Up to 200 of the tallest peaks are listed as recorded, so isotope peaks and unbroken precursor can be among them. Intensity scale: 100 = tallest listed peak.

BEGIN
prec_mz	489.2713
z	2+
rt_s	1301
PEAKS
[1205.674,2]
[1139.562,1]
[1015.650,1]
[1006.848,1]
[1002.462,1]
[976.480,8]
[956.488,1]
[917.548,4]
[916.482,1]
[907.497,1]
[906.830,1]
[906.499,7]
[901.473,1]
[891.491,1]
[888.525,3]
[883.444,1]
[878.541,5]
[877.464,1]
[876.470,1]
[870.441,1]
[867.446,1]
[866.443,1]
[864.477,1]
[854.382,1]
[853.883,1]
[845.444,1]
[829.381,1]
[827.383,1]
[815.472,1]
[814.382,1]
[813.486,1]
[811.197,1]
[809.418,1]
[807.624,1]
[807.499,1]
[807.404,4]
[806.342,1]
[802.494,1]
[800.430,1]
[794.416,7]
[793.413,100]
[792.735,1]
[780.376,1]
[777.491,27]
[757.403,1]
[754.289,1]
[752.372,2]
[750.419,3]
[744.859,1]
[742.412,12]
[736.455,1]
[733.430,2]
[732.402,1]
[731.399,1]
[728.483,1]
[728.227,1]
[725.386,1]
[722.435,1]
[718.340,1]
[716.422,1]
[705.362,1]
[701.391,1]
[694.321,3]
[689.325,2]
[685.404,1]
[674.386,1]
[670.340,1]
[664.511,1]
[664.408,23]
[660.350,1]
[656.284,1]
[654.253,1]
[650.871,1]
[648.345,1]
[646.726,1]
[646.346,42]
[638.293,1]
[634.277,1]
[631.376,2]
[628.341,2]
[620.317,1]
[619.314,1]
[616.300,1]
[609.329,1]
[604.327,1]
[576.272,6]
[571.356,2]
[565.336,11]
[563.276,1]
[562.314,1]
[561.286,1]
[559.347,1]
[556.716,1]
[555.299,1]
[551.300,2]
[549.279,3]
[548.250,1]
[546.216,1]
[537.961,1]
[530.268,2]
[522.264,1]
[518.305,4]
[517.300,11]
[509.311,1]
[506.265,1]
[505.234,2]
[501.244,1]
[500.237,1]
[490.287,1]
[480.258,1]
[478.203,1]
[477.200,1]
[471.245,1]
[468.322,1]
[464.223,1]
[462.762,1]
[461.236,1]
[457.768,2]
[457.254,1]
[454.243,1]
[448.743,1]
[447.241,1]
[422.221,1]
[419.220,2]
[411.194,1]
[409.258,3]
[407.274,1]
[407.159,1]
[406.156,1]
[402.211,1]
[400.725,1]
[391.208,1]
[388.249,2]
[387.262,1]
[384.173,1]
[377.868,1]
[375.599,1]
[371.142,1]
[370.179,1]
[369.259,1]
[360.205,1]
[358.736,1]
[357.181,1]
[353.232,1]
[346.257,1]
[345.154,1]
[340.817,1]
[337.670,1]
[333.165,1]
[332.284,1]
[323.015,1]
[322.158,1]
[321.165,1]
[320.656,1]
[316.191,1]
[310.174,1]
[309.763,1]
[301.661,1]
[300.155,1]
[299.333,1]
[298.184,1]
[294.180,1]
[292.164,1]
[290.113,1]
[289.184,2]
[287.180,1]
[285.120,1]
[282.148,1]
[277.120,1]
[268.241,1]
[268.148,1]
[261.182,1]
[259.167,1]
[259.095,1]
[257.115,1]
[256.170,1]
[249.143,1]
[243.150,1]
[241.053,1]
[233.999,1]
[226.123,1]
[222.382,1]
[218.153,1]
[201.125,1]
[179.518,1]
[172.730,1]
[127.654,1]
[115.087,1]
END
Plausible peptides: {"ALFEEVAAK": "very strong"}
Calculated mass: 976.5229 Da | Share of listed intensity explained: 45% | Bond coverage: 7 of 8 | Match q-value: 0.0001 | Residues whose order the peaks leave open: A8-K9
Annotation: y2-NH3 at 201.125, y2 at 218.153, int EE at 259.095, int FE at 277.120, int EVA-H2O at 282.148, y3 at 289.184, int EVA at 300.155, y4 at 388.249, b4 at 461.236, prec-H2O(2+) at 480.258, int FEEV at 505.234, y5 at 517.300, y5+i at 518.305, y6-H2O at 628.341, y6 at 646.346, y7 at 793.413, y7+i at 794.416, y8 at 906.499, y8+i at 907.497

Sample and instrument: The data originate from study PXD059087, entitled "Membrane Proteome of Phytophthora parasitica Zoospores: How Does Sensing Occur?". Biological source: Phytophthora nicotianae. Recorded for this sample: material: zoospore flagella membrane fraction; time: zoospore stage; medium: V8 liquid medium, then 2% water agar for 7 days, zoospores released in water; extract: membrane-enriched (Mem-PER), SDS-PAGE gel band in-gel tryptic digest. Cleavage enzyme: trypsin. The spectra were recorded on timsTOF Pro.